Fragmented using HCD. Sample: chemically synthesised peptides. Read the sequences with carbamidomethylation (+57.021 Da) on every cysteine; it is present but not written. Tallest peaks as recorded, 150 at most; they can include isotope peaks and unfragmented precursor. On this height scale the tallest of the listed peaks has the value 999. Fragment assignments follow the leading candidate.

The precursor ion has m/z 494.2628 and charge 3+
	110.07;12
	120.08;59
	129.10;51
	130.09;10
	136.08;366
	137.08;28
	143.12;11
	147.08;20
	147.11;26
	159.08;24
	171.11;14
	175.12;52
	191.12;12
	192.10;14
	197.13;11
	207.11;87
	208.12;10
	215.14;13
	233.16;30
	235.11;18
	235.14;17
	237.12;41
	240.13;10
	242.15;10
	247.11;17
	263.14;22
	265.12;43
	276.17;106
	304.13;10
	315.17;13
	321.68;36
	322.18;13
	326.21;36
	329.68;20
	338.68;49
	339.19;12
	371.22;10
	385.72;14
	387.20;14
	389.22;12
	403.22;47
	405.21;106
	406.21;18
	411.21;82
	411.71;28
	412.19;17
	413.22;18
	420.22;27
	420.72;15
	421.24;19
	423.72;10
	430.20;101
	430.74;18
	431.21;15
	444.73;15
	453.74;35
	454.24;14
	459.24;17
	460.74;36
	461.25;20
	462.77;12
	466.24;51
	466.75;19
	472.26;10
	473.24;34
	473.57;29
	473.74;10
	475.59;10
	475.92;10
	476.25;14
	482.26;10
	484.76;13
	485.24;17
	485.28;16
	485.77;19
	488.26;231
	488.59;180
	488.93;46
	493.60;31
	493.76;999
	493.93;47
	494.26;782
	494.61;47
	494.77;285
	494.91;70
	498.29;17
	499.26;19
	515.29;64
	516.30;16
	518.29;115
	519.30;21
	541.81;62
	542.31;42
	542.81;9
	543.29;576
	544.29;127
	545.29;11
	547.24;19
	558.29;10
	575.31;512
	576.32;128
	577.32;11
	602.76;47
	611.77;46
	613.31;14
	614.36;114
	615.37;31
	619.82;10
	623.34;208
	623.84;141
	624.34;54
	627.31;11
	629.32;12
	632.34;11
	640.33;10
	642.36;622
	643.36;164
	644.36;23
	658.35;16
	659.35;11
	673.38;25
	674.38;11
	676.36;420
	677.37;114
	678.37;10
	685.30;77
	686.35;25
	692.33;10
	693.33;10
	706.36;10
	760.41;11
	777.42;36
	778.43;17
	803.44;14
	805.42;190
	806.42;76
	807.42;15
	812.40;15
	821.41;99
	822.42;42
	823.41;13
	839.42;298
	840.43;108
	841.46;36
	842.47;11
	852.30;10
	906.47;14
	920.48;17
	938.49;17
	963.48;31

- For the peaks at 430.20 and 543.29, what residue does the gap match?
  Taking the difference yields 113.09, in agreement with leucine or isoleucine (L/I), residue mass 113.08.

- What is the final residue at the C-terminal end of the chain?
  Arginine, symbol R.

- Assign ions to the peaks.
  y1 at 175.12, y2 at 276.17, y3 at 405.21, y4 at 518.29, y5 at 575.31, y6 at 676.36, y6++ at 338.68, y7 at 839.42, y7++ at 420.22, y8 at 938.49, b4 at 430.20, b5 at 543.29, b6 at 642.36, b6++ at 321.68, b7 at 805.42, b7++ at 403.22, b8 at 906.47, b8++ at 453.74, b9 at 963.48, y3-H2O at 387.20, y5-NH3 at 558.29, y6-H2O at 658.35, y6-H2O++ at 329.68, y7-H2O at 821.41, y7-H2O++ at 411.21, y8-H2O at 920.48, y8-H2O++ at 460.74, b4-H2O at 412.19, b5-H2O++ at 263.14, b8-H2O++ at 444.73, b9-H2O++ at 473.24, a5 at 515.29, a6 at 614.36, a7 at 777.42, precursor-H2O+++ at 488.26, precursor+++ at 494.26, internal GL-CO at 143.12, internal GT at 159.08, internal GL at 171.11, internal TI-H2O at 197.13, internal TI at 215.14, internal YT-CO at 237.12, internal YT-H2O at 247.11, internal YT at 265.12, imm Y at 136.08, imm Y iso1 at 137.08, b6++ iso1 at 322.18, y6++ iso1 at 339.19, y3 iso1 at 406.21, y7-H2O++ iso1 at 411.71, y7++ iso1 at 420.72, b4 iso1 at 431.21, b8++ iso1 at 454.24, y8-H2O++ iso1 at 461.25, b9-H2O++ iso1 at 473.74, precursor-H2O+++ iso1 at 488.59, precursor-H2O+++ iso2 at 488.93, a5 iso1 at 516.30, y4 iso1 at 519.30, b5 iso1 at 544.29, b5 iso2 at 545.29, y5 iso1 at 576.32, y5 iso2 at 577.32, a6 iso1 at 615.37, b6 iso1 at 643.36, b6 iso2 at 644.36, y6-H2O iso1 at 659.35, y6 iso1 at 677.37, y6 iso2 at 678.37, a7 iso1 at 778.43, b7 iso1 at 806.42, y7-H2O iso1 at 822.42, y7 iso1 at 840.43

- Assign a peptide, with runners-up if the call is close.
  RDGTIVYTGLETR (confidence 99%)